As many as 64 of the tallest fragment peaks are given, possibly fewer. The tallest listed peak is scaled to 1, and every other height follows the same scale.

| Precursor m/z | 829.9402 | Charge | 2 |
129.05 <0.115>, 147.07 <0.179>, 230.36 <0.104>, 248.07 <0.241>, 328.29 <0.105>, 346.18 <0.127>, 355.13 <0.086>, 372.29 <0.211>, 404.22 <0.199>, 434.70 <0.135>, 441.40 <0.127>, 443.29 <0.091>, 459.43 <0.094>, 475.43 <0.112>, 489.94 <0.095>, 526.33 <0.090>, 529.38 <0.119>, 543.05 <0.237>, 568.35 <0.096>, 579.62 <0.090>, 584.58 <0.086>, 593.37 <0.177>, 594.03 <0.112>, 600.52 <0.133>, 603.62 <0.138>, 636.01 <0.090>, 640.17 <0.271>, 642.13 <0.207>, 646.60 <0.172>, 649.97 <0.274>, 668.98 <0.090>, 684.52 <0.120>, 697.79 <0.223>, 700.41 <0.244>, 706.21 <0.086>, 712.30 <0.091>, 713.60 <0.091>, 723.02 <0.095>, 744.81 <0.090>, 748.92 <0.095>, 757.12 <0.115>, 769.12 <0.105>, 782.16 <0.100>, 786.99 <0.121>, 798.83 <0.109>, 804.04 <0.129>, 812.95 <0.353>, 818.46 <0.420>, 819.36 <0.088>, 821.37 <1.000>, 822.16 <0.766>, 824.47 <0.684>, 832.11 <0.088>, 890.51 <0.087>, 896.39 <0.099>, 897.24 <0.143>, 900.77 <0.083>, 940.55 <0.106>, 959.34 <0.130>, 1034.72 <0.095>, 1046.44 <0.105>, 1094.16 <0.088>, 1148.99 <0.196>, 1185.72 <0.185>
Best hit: QSVNRDGAEIDLITK
Match probability: 90%
Modifications: none
Molecular formula: C69H119N21O26
Calculated monoisotopic mass: 1657.8635 Da
Mass error: +1.4 ppm
Share of listed intensity explained: 18%
Source protein: Chorismate synthase (aroC, A9W6U7)
Residues: 314-328
Residues whose order the peaks leave open: Q1-D6, G7-I13
Interpreted peaks:
129.05 <0.115> "y1-H2O", 147.07 <0.179> "y1", 230.36 <0.104> "?", 248.07 <0.241> "y2", 328.29 <0.105> "?", 346.18 <0.127> "?", 355.13 <0.086> "?", 372.29 <0.211> "?", 404.22 <0.199> "?", 434.70 <0.135> "?", 441.40 <0.127> "?", 443.29 <0.091> "?", 459.43 <0.094> "?", 475.43 <0.112> "?", 489.94 <0.095> "?", 526.33 <0.090> "?", 529.38 <0.119> "?", 543.05 <0.237> "?", 568.35 <0.096> "b5-NH3", 579.62 <0.090> "?", 584.58 <0.086> "?", 593.37 <0.177> "?", 594.03 <0.112> "?", 600.52 <0.133> "?", 603.62 <0.138> "?", 636.01 <0.090> "?", 640.17 <0.271> "?", 642.13 <0.207> "?", 646.60 <0.172> "?", 649.97 <0.274> "?", 668.98 <0.090> "?", 684.52 <0.120> "?", 697.79 <0.223> "?", 700.41 <0.244> "b6", 706.21 <0.086> "?", 712.30 <0.091> "?", 713.60 <0.091> "?", 723.02 <0.095> "?", 744.81 <0.090> "?", 748.92 <0.095> "?", 757.12 <0.115> "?", 769.12 <0.105> "?", 782.16 <0.100> "?", 786.99 <0.121> "?", 798.83 <0.109> "?", 804.04 <0.129> "?", 812.95 <0.353> "?", 818.46 <0.420> "?", 819.36 <0.088> "?", 821.37 <1.000> "precursor-H2O²⁺", 822.16 <0.766> "?", 824.47 <0.684> "?", 832.11 <0.088> "?", 890.51 <0.087> "?", 896.39 <0.099> "?", 897.24 <0.143> "?", 900.77 <0.083> "?", 940.55 <0.106> "?", 959.34 <0.130> "y9", 1034.72 <0.095> "?", 1046.44 <0.105> "?", 1094.16 <0.088> "?", 1148.99 <0.196> "?", 1185.72 <0.185> "?"

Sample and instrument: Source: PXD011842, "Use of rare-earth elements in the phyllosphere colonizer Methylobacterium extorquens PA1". Organism: Methylorubrum extorquens PA1. Proteolysis: trypsin. Acquisition details: instrument Orbitrap Fusion, fragmentation HCD. Fragments were measured at unit resolution, so match them within 0.5 m/z.